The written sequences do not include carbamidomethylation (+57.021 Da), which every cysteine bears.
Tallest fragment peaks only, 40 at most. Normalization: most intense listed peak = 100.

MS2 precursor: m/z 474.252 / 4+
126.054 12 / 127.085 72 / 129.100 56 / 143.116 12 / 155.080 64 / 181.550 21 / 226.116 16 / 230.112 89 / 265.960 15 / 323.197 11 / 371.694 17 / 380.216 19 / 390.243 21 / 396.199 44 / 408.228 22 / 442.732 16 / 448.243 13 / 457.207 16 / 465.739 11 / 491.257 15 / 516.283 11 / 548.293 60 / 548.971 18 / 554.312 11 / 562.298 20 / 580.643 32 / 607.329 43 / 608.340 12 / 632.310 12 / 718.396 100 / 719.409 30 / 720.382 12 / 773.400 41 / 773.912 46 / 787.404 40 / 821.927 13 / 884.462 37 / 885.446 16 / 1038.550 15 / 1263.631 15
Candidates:
1. GPPPPGKPQGPPPQGDKSR (99%)
PTMs: none
Explained intensity: 44%
Backbone bonds with an ion: 10 of 18
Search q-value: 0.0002
Peak annotations: 390.243 [y3+] | 562.298 [y5+] | 787.404 [y7+] | 884.462 [y8+] | 442.732 [y8++] | 491.257 [y9++] | 1038.550 [y10+] | 1263.631 [y12+] | 773.400 [y15++] | 821.927 [y16++] | 548.293 [y16+++] | 580.643 [y17+++] | 155.080 [b2+] | 554.312 [b12++] | 448.243 [b10-H2O++] | 127.085 [a2+] | 226.116 [PQ internal]

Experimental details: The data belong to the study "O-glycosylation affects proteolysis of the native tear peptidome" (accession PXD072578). The analysed material came from Homo sapiens. Experimental condition: material: tear fluid; extract: endogenous peptides (10 kDa filtrate). Protease: none. The fragmentation method was HCD, and the measurements were made on Orbitrap Eclipse.